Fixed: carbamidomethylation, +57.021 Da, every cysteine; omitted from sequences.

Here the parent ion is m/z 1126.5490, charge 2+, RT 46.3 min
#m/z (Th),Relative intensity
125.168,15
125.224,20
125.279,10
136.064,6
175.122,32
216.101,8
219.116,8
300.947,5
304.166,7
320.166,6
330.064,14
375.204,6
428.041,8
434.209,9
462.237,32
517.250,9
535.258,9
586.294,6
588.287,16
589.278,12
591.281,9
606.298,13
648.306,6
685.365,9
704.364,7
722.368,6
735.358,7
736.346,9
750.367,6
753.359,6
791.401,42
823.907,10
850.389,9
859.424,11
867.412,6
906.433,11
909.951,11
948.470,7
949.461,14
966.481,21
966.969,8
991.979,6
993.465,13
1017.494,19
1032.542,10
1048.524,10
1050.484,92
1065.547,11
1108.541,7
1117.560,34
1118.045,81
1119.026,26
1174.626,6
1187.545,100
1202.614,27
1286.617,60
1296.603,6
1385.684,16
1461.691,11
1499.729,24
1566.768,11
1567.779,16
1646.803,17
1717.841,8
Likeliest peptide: FATNTAFNVVHGSDSLESAER (0.99)
Chemical formula: C96H146N28O35
Calculated monoisotopic mass: 2251.0505 Da
Precursor mass error: +14.6 ppm
Backbone bonds with an ion: 19 of 20
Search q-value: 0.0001
From protein: Nucleoside diphosphate kinase (ndk, A0A1D2LLK2)
Protein positions: 105-125
Taxon: Brochothrix thermosphacta
Neutral mass: 2251.083 Da
What each peak is:
175.122 → y1
304.166 → y2
375.204 → y3
462.237 → y4
591.281 → y5
704.364 → y6
791.401 → y7
906.433 → y8
993.465 → y9
1050.484 → y10
1187.545 → y11
1286.617 → y12
1385.684 → y13
1499.729 → y14
750.367 → y14²⁺
1646.803 → y15
823.907 → y15²⁺
1717.841 → y16
859.424 → y16²⁺
909.951 → y17²⁺
966.969 → y18²⁺
1017.494 → y19²⁺
219.116 → b2
320.166 → b3
434.209 → b4
535.258 → b5
606.298 → b6
867.412 → b8
966.481 → b9
1065.547 → b10
1202.614 → b11
1461.691 → b14
517.250 → b5-H2O
588.287 → b6-H2O
735.358 → b7-H2O
736.346 → b7-NH3
850.389 → b8-NH3
948.470 → b9-H2O
949.461 → b9-NH3
1048.524 → b10-NH3
1118.045 → precursor-NH3²⁺
216.101 → internal TN

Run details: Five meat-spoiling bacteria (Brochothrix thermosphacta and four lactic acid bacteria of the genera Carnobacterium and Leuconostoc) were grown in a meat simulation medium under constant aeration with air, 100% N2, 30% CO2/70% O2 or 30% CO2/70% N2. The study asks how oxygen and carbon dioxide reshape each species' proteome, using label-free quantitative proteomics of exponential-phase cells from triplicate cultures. Conditions of this sample: material: bacterial cells; medium: meat simulation medium; time: exponential growth phase. The peptides come from proteins digested with trypsin. Measured on Q Exactive HF-X (HCD).